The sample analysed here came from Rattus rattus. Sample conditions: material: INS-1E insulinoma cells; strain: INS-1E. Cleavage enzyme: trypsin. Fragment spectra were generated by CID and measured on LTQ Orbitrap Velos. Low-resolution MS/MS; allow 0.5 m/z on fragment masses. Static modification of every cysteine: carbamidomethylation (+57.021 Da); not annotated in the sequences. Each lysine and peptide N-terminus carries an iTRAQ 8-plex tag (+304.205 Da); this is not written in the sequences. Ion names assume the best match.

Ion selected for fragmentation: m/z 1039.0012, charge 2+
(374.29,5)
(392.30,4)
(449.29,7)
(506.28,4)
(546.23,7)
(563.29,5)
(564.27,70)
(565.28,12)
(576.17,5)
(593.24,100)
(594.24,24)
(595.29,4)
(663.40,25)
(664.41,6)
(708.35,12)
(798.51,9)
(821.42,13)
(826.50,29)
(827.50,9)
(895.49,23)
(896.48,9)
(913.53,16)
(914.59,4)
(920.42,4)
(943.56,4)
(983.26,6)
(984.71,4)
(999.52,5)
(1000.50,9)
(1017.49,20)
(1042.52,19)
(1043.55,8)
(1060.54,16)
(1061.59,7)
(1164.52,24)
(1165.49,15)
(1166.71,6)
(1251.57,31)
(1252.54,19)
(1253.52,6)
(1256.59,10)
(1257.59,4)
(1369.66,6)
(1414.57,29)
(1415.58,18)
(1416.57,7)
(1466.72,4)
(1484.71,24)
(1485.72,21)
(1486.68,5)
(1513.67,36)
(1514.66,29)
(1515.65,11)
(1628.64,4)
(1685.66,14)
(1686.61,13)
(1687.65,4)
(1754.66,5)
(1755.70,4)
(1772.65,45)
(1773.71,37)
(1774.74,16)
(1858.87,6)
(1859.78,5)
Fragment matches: 506.28 y5, 593.24 y6 +S, 708.35 y7 +D, 821.42 y8 +L, 920.42 y9 +V, 1017.49 y10 +P, 1164.52 y11 +F, 1251.57 y12 +S, 1414.57 y13 +Y, 1513.67 y14 +V, 1628.64 y15 +D, 1685.66 y16 +G, 449.29 b2 +SG, 564.27 b3 +D, 663.40 b4 +V, 826.50 b5 +Y, 913.53 b6 +S, 1060.54 b7 +F, 1256.59 b9 +PV, 1369.66 b10 +L, 1484.71 b11 +D, 374.29 y3-H2O, 576.17 y6-NH3, 999.52 y10-H2O, 1000.50 y10-NH3, 546.23 b3-H2O, 895.49 b6-H2O, 1042.52 b7-H2O, 1466.72 b11-H2O, 798.51 a5, 565.28 b3 13C, 594.24 y6 13C, 664.41 b4 13C, 827.50 b5 13C, 896.48 b6-H2O 13C, 914.59 b6 13C, 1043.55 b7-H2O 13C, 1061.59 b7 13C, 1165.49 y11 13C, 1252.54 y12 13C, 1257.59 b9 13C, 1415.58 y13 13C, 1485.72 b11 13C, 1514.66 y14 13C, 1686.61 y16 13C
Top candidate: SGDVYSFPVLDSGGCGR 0.99
Molecular formula: C82[13C]7H137N24[15N]O30S
Intensity explained: 81%
Bond coverage: 12 of 16